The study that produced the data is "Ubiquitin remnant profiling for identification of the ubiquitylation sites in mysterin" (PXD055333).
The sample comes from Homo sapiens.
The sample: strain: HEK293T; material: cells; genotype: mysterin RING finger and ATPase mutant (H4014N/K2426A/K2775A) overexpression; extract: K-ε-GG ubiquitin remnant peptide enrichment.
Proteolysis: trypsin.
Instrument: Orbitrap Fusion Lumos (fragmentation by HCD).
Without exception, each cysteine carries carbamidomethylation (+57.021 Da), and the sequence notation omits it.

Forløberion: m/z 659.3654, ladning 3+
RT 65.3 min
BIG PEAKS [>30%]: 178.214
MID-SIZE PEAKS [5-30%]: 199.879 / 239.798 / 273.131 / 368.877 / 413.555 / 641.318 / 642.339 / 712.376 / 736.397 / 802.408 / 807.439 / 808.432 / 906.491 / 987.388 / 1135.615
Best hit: LAETLAK[GG]TQVAGGQLSFK (tentative)
Ion assignments:
m/z 807.44: y8
m/z 906.49: y9
m/z 736.40: y7
m/z 1135.62: y11